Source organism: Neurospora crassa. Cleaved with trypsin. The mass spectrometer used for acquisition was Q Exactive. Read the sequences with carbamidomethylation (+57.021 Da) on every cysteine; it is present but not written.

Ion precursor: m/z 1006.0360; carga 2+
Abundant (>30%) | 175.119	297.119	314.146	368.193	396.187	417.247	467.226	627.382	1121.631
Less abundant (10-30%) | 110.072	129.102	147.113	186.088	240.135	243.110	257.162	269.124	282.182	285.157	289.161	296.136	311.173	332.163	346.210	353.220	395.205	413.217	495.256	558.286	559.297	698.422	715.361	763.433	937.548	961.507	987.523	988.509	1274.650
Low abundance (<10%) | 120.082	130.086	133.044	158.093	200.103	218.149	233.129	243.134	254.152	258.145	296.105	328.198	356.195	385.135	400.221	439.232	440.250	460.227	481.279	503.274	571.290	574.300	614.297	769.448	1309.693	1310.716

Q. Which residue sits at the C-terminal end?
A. That is lysine (K).

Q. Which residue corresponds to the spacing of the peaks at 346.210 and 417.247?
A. The observed gap, 71.037, agrees with the residue mass of alanine (A), 71.037.

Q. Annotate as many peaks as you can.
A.
mz,ion
120.082,immonium F
129.102,y1-H2O
130.086,y1-NH3
147.113,y1
158.093,a2
186.088,b2
200.103,internal AQ
240.135,internal PAA
243.110,b3
257.162,y2-H2O
258.145,y2-NH3
282.182,internal API
285.157,internal GGAV
296.136,b4-H2O
297.119,b4-NH3
311.173,internal PAAA
314.146,b4
328.198,y3-H2O
346.210,y3
353.220,internal AAPI
395.205,b5-H2O
396.187,b5-NH3
400.221,y4-NH3
413.217,b5
417.247,y4
467.226,b6-NH3
481.279,internal PIAAQ
495.256,internal PSPAAA
614.297,b7-NH3
627.382,y6
698.422,y7
769.448,y8
937.548,y10
1121.631,y12

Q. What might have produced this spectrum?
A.
1. QGGAVAFASTPSPAAAPIAAQK	firm, 98%

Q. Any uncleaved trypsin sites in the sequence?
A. None present.